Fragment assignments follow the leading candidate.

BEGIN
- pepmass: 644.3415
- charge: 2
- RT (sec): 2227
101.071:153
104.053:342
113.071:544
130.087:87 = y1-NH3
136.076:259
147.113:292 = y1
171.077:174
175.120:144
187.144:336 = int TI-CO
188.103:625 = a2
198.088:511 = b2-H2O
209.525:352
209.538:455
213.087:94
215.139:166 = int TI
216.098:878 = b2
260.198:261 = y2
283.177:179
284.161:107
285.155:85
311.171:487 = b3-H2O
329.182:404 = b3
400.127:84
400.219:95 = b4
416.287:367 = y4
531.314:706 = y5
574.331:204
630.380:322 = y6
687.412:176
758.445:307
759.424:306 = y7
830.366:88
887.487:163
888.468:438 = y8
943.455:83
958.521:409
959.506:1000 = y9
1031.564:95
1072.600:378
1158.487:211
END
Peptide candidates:
1) NTIAEQ(deam)VN(deam)GVLK | 98%
Mods: deamidation on Q6 and deamidation on N8; Chemical formula: C55H94N14O21; Intensity explained: 59%; Protein match: Glyceraldehyde-3-phosphate dehydrogenase 2 (gap2, P80505); Protein positions: 253-264; Precursor neutral mass: 1286.668 Da; Residues whose order the peaks leave open: N1-T2, G9-V10

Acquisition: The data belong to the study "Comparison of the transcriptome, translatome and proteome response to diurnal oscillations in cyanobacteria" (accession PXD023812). Organism(s): Synechocystis sp. PCC 6803 substr. GT-I. Experimental condition: strain: PCC 6803 substrain GT-I; material: cells; medium: BG-11; setting: turbidostat photobioreactor, artificial day-night light regime, 7% CO2. Cleaved with trypsin. Precursors were fragmented using HCD; instrument: Q Exactive HF.